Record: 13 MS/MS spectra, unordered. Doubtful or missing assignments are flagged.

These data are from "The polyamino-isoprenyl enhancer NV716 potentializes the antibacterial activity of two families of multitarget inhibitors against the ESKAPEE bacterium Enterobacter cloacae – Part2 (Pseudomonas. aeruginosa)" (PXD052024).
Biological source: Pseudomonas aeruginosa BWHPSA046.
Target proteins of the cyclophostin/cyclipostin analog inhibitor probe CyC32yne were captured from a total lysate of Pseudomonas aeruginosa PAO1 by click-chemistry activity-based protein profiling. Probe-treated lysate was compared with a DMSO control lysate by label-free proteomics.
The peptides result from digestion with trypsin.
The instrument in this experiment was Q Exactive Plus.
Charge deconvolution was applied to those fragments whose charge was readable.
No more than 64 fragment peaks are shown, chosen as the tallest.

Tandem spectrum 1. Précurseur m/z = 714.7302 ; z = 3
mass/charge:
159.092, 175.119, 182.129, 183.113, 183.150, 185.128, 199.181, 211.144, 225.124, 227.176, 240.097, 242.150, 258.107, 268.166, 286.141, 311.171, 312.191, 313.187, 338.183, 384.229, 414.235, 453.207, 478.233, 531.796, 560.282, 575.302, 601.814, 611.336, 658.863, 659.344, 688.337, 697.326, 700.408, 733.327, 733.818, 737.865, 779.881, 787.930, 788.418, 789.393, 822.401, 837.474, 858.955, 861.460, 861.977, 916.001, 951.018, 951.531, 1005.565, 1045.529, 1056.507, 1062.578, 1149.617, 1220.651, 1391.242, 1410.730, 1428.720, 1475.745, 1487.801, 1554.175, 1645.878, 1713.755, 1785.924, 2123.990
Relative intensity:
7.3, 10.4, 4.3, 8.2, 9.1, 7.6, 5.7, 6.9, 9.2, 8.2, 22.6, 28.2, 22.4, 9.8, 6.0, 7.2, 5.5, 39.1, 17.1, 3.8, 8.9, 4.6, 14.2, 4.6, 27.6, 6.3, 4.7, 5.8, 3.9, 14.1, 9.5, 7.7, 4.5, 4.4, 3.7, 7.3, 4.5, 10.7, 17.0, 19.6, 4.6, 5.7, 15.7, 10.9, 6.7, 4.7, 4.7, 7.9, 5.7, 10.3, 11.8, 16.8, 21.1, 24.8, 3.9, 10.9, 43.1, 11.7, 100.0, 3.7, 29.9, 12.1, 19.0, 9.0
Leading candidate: LQAIAASPGIASGPAHVQVAQR
Est. probability: 99%
Peak identities:
y1+ 175.119
int. AI 185.128
b2-NH3+ 225.124
b2+ 242.150
int. PGI 268.166
b3+ 313.187
y10++ 531.796
y11++ 575.302
y12-H2O++ 601.814
y13-NH3++ 658.863
y6+ 700.408
y16++ 787.930
y7+ 837.474
y18++ 858.955
y20++ 951.018
y9+ 1005.565
y10+ 1062.578
y11+ 1149.617
y12+ 1220.651
y15+ 1487.801
y17+ 1645.878

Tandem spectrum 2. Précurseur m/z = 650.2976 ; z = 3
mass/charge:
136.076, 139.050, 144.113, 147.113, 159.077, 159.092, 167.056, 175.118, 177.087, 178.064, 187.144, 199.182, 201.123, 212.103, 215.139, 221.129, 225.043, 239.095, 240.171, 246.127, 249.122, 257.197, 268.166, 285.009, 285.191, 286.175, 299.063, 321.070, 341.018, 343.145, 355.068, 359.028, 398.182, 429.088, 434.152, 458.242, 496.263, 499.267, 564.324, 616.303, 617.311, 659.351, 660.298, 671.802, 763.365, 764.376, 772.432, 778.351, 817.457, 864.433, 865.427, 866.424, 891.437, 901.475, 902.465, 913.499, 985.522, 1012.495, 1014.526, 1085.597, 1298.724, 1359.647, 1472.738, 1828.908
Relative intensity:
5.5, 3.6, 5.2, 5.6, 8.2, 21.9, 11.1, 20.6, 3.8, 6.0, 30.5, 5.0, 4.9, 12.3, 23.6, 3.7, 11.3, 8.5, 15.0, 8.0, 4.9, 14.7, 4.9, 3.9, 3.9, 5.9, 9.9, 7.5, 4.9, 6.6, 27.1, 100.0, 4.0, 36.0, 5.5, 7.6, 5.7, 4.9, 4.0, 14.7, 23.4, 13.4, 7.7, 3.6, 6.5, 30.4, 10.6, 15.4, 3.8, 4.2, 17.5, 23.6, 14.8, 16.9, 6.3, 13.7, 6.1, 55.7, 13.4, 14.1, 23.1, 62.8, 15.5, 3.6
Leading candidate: GVC(+57.02)C(+57.02)LPNWALHEYSSR
Est. probability: 90%
Peak identities:
Imm-Y 136.076
Imm-W 159.092
y1+ 175.118
y6+ 778.351
y7+ 891.437
y11+ 1359.647
y12+ 1472.738

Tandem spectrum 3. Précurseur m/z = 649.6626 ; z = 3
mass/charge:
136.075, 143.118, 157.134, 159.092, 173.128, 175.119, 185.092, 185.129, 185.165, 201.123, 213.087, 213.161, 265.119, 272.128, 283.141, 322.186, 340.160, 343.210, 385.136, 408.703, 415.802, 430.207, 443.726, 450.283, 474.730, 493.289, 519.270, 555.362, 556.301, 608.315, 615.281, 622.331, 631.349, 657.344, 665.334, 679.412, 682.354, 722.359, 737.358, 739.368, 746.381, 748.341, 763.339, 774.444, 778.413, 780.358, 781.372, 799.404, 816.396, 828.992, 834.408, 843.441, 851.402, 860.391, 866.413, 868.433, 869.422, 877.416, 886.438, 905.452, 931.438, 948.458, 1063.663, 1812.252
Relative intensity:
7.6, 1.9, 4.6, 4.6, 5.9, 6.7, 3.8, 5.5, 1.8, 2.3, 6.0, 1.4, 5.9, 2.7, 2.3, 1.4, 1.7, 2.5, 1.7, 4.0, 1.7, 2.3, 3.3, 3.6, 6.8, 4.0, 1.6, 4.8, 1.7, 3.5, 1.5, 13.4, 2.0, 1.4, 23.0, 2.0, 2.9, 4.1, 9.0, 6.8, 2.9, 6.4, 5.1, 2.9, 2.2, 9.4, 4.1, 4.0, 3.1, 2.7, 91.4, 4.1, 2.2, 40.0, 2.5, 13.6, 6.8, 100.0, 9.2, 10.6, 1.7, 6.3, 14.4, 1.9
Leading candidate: INGIALWSSGADNALM(+15.99)AAR
Est. probability: 60%
Peak identities:
Imm-W 159.092
y1+ 175.119
y8-H2O++ 430.207
y9++ 474.730
y8-NH3+ 860.391
y8+ 877.416
y9-NH3+ 931.438
y9+ 948.458

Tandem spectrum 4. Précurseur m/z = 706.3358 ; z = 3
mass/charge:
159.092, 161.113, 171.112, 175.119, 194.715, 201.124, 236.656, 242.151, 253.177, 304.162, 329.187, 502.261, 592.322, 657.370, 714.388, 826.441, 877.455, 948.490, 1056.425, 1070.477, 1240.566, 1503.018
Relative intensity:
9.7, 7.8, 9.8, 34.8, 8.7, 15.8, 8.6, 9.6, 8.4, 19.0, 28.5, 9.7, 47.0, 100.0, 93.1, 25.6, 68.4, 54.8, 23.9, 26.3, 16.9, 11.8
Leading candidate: YSADPGTGGSYLAYGPGQVTR
Est. probability: 90%
Peak identities:
y1+ 175.119
int. VT 201.124
y6++ 329.187
y6+ 657.370
y7+ 714.388
y8+ 877.455
y9+ 948.490
b11+ 1056.425
b13+ 1240.566

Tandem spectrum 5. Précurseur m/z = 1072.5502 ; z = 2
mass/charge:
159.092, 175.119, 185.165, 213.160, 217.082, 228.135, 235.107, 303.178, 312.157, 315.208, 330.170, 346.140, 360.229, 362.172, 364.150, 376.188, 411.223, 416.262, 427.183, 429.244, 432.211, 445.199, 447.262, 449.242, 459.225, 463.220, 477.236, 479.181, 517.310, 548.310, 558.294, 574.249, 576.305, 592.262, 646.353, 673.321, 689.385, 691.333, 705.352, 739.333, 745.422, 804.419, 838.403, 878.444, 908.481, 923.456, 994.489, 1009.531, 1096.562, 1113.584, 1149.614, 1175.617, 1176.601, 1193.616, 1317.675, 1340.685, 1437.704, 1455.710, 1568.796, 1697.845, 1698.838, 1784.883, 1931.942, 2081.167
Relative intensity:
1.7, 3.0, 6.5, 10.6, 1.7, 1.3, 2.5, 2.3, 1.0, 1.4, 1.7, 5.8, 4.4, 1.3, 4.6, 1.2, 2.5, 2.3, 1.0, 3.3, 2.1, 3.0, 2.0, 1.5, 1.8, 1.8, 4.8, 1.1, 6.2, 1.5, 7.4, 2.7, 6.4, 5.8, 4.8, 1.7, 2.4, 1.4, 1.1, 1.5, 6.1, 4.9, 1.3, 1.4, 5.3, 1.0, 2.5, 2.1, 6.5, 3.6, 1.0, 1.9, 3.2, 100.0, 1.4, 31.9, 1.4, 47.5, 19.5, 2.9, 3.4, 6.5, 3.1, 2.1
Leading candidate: VIFSEIDFPSTYVETIQR
Est. probability: 99%
Peak identities:
y1+ 175.119
a2+ 185.165
b2+ 213.160
int. SE 217.082
int. FS 235.107
y2+ 303.178
int. FSE-H2O 346.140
b3+ 360.229
int. FSE 364.150
int. IDF 376.188
y3+ 416.262
b4+ 447.262
int. IFSE 477.236
y4+ 517.310
a5+ 548.310
b5-H2O+ 558.294
b5+ 576.305
y5+ 646.353
b6+ 689.385
y6+ 745.422
b7+ 804.419
y7+ 908.481
y8+ 1009.531
y9+ 1096.562
y10-H2O+ 1175.617
y10-NH3+ 1176.601
y10+ 1193.616
y11+ 1340.685
y12-H2O+ 1437.704
y12+ 1455.710
y13+ 1568.796
y14+ 1697.845
y14+ isotope 1698.838
y15+ 1784.883
y16+ 1931.942

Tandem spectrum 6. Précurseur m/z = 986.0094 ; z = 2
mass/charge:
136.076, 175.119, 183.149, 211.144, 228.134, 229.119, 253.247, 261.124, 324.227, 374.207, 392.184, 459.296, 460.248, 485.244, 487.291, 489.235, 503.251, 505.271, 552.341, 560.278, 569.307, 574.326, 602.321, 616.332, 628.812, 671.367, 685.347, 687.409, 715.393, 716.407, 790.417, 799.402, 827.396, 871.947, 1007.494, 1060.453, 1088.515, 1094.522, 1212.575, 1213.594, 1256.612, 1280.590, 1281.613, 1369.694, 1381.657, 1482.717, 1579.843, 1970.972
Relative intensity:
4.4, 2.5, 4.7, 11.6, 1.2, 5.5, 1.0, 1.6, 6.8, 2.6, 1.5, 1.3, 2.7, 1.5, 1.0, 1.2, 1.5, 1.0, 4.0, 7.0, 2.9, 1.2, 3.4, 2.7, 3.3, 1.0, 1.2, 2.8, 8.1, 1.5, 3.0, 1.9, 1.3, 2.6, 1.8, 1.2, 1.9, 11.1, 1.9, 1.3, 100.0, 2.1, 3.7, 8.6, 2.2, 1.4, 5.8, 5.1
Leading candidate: VEYPLLPASTETTPRPAE
Est. probability: 90%
Peak identities:
Imm-Y 136.076
int. PL-CO 183.149
int. PL 211.144
b2+ 229.119
int. YP 261.124
int. PLL 324.227
int. YPL 374.207
b3+ 392.184
int. YPLL 487.291
b4+ 489.235
int. EYPL 503.251
y5+ 569.307
a5+ 574.326
b5+ 602.321
y12++ 628.812
y13++ 685.347
a6+ 687.409
b6+ 715.393
y15++ 790.417
y16++ 871.947
y10+ 1088.515
y12+ 1256.612
y13+ 1369.694
y15+ 1579.843

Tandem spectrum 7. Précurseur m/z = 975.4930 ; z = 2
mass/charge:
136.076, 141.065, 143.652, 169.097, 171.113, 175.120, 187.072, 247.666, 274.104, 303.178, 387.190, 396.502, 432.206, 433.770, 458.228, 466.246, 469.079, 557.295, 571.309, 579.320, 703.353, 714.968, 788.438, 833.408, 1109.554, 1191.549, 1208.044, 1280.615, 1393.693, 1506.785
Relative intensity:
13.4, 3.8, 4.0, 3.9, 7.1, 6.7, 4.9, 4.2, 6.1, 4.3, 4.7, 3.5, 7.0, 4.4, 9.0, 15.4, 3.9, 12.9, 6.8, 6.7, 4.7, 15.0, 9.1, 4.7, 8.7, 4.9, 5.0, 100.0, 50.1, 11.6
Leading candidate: AVSDALLGDDETLALYQR
Est. probability: 90%
Peak identities:
Imm-Y 136.076
b2+ 171.113
y1+ 175.120
int. DA 187.072
int. SDA 274.104
y2+ 303.178
int. SDAL 387.190
y3+ 466.246
b6+ 557.295
y11+ 1280.615
y12+ 1393.693
y13+ 1506.785

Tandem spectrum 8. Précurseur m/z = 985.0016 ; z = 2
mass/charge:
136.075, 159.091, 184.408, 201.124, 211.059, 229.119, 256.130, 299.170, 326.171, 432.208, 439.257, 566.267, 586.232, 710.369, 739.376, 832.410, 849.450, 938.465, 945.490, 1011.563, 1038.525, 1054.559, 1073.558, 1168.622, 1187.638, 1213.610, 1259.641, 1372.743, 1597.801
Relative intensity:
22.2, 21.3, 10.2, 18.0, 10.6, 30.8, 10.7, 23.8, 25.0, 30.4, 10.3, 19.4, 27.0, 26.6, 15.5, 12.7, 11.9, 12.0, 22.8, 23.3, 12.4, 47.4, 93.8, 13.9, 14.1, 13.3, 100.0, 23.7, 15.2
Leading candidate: VGDPVELWGAGLSVDEVAR
Est. probability: 90%
Peak identities:
Imm-W 159.091
int. LS 201.124
int. VE 229.119
int. GAGL 299.170
int. PVE 326.171
int. PVEL 439.257
b7+ 710.369
y16++ 849.450
y9+ 945.490
y11+ 1073.558
y12+ 1259.641
y13+ 1372.743

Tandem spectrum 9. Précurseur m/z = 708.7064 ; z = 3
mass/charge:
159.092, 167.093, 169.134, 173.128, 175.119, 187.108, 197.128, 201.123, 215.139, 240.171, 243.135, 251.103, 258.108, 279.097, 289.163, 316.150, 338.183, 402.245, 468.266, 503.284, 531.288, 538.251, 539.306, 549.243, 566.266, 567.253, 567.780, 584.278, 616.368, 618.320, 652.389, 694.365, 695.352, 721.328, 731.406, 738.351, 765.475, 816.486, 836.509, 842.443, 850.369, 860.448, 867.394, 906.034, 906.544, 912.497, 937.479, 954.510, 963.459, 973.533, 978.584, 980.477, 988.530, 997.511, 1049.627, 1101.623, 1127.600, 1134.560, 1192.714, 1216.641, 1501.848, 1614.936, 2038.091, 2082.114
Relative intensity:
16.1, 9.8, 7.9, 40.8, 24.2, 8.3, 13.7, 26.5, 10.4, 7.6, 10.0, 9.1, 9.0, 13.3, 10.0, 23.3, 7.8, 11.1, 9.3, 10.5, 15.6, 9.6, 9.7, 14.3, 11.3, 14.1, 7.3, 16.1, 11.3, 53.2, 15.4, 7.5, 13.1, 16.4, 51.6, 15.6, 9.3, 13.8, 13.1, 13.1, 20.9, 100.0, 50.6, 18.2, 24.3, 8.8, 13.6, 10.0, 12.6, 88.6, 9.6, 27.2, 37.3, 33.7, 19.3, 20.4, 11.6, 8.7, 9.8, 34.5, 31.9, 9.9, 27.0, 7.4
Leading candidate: IC(+57.02)GADANPYLAAAALLAGVHR
Est. probability: 90%
Peak identities:
y1+ 175.119
y4+ 468.266
y5+ 539.306
y6+ 652.389
y7+ 765.475
y8+ 836.509
y10+ 978.584
y20-NH3++ 997.511
y11+ 1049.627

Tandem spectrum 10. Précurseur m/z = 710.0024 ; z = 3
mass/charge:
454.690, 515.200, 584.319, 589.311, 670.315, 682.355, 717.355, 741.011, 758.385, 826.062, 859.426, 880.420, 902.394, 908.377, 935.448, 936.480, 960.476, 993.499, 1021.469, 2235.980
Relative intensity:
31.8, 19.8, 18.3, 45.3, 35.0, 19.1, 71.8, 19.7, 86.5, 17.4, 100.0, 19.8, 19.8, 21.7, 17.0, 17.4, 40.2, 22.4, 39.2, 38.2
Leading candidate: TPEGEHGEALFTTSSYVFR
Est. probability: 90%
Peak identities:
b9++ 454.690
y4+ 584.319
y6+ 758.385
y7+ 859.426
b9+ 908.377
y8+ 960.476
b10+ 1021.469

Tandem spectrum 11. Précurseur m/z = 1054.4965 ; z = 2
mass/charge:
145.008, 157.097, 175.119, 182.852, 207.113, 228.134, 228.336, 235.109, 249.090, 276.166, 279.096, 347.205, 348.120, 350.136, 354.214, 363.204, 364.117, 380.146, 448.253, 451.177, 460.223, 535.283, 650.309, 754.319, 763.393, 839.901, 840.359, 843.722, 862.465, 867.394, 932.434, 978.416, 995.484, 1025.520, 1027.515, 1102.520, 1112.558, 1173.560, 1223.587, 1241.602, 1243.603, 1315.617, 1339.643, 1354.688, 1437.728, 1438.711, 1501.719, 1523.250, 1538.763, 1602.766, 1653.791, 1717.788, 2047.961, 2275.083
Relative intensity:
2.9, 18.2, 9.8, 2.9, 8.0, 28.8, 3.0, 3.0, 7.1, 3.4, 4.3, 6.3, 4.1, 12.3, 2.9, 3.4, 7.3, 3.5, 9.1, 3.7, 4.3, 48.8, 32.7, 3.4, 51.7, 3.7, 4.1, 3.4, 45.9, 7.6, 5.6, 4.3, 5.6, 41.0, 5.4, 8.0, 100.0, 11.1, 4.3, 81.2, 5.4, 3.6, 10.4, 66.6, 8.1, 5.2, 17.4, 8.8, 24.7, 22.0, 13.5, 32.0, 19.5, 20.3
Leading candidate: GVAYDTM(+15.99)LESYVLDSTATR
Est. probability: 99%
Peak identities:
b2+ 157.097
y1+ 175.119
int. AY-CO 207.113
b3+ 228.134
int. AY 235.109
int. TM(+15.99) 249.090
y2+ 276.166
int. YD 279.096
y3+ 347.205
int. AYD 350.136
int. DTM(+15.99) 364.117
int. YDT 380.146
y4+ 448.253
y5+ 535.283
y6+ 650.309
y7+ 763.393
y8+ 862.465
b8+ 867.394
b9-CH4SO+ 932.434
b9-H2O+ 978.416
y9+ 1025.520
y10+ 1112.558
y11-H2O+ 1223.587
y11+ 1241.602
y12+ 1354.688
y13-CH4SO+ 1437.728
y13+ 1501.719
y14-CH4SO+ 1538.763
y14+ 1602.766
y15-CH4SO+ 1653.791
y15+ 1717.788

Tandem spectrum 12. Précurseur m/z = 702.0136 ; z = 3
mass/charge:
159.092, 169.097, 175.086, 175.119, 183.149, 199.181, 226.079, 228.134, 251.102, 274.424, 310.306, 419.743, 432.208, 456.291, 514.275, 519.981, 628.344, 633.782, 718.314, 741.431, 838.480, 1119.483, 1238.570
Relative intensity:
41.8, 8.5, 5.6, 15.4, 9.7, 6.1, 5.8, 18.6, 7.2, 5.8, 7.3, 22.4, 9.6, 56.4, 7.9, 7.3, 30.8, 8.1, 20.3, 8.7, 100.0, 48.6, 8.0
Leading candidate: YRPADDWTNFPLGDPIAR
Est. probability: 90%
Peak identities:
Imm-W 159.092
int. PA 169.097
y1+ 175.119
y8++ 419.743
y4+ 456.291
y6+ 628.344
b10++ 633.782
b6+ 718.314
y7+ 741.431
y8+ 838.480
b9+ 1119.483

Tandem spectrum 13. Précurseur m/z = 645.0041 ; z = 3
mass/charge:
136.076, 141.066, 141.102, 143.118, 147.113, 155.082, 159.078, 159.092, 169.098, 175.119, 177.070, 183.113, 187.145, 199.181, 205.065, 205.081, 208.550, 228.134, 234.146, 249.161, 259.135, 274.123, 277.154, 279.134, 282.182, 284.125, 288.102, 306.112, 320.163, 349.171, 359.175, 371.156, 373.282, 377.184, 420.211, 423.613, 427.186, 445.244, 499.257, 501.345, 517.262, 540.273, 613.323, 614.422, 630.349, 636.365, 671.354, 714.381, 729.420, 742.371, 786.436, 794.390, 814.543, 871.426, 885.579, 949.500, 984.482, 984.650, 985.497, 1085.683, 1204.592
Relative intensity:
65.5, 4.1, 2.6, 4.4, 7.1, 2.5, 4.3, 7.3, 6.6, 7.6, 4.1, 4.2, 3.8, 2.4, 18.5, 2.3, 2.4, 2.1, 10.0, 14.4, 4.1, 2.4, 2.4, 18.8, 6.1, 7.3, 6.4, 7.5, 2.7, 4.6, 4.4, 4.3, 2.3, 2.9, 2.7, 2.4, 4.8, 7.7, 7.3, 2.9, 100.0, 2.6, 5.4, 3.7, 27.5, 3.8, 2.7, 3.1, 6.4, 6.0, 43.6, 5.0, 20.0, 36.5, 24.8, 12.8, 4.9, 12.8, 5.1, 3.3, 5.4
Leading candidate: APLYPAEELYGVIPADSK
Est. probability: 99%
Peak identities:
Imm-Y 136.076
a2+ 141.102
y1+ 147.113
b2+ 169.098
y2+ 234.146
int. LY-CO 249.161
y5++ 259.135
int. LY 277.154
b3+ 282.182
int. PAD 284.125
int. YGV 320.163
y3+ 349.171
int. PADS 371.156
y4+ 420.211
int. PAEE 427.186
b4+ 445.244
y5-H2O+ 499.257
y5+ 517.262
y6+ 630.349
a7+ 714.381
y7+ 729.420
b7+ 742.371
y8+ 786.436
b8+ 871.426
y9+ 949.500
b11+ 1204.592